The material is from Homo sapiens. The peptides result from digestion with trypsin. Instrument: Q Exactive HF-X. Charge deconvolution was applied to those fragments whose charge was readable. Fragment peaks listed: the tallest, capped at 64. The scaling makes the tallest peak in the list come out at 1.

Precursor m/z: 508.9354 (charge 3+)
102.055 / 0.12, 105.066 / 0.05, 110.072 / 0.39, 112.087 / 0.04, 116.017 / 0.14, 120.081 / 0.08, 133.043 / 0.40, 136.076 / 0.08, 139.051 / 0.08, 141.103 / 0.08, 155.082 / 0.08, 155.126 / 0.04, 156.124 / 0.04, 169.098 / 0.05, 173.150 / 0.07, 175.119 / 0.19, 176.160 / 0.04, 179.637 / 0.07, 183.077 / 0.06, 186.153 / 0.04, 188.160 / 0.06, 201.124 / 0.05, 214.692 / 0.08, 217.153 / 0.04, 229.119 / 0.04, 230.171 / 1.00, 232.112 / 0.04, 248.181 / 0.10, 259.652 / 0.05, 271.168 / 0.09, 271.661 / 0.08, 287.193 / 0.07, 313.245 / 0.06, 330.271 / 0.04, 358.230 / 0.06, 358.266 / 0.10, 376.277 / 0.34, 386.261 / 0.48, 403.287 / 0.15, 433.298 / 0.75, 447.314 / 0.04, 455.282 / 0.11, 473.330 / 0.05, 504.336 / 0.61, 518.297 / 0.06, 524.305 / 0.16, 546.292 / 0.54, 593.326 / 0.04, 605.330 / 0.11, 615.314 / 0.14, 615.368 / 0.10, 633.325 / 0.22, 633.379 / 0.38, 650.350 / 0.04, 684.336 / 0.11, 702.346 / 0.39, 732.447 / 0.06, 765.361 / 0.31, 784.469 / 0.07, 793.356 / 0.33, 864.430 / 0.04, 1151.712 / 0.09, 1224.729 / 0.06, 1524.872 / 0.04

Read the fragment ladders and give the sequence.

The 3+ precursor at m/z 508.9354 corresponds to a neutral mass of 1523.784 Da.

For the y series, read from the C-terminus and start from water plus a proton (19.018):
y1 376.277: +357.259 = K(+229.16)
y2 433.298: +57.021 = G
y3 504.336: +71.038 = A
y4 633.379: +129.043 = E
y5 732.447: +99.068 = V
Remainder from the last y ion to MH+: 792.34 = a stretch that the mass alone does not identify

We read the b series from the N-terminus, starting from a proton (1.007):
b1 287.193: +286.186 = G with the terminal +229.16
b2 386.261: +99.068 = V
b3 546.292: +160.031 = C(+57.02)
b4 633.325: +87.033 = S
b5 793.356: +160.031 = C(+57.02)

Assigned peptide [+229.1629]-GVC[+57.0215]SC[+57.0215]VEAGK[+229.1629], theoretical mass 1523.784 Da.

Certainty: near certain, 99%
Peak assignments: 102.055 (imm E); 133.043 (imm C(cam)); 201.124 (internal VE-CO); 217.153 (y2++); 229.119 (internal VE); 230.171 (tag ion); 287.193 (b1); 358.266 (a2); 376.277 (y1); 386.261 (b2); 433.298 (y2); 504.336 (y3); 518.297 (a3); 546.292 (b3); 605.330 (a4); 615.314 (b4-H2O); 615.368 (y4-H2O); 633.325 (b4); 633.379 (y4); 732.447 (y5); 765.361 (a5); 793.356 (b5)